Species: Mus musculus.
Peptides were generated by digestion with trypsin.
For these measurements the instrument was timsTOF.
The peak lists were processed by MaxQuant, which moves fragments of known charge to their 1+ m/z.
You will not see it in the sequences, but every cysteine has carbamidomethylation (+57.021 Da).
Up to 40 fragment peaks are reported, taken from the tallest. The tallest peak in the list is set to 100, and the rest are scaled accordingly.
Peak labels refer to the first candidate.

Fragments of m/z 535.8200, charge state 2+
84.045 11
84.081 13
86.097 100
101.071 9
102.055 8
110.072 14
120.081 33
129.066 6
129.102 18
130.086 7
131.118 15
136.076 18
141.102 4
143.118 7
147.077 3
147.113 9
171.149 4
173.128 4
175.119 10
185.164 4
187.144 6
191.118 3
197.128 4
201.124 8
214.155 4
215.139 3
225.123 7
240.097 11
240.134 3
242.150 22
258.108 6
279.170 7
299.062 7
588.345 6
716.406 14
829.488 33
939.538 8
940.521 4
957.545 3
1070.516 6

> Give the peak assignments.
y1 +R at 175.119; y5 at 588.345; y6 +Q at 716.406; y7 +I at 829.488; y8 +Q at 957.545; b2 +IQ at 242.150; y8-H2O at 939.538; y8-NH3 at 940.521; b2-NH3 at 225.123; a2 at 214.155; internal LS-CO at 173.128; internal LS at 201.124; immonium Q-NH3 at 84.045; immonium L/I at 86.097; immonium Q at 101.071

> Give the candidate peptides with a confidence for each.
{"IQIQNLSVR": "99%"}

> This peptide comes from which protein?
ATP-binding cassette sub-family C member 8 (Abcc8, B2RUS7), residues 1351 to 1359; the same sequence is also encoded elsewhere (other genes: 1).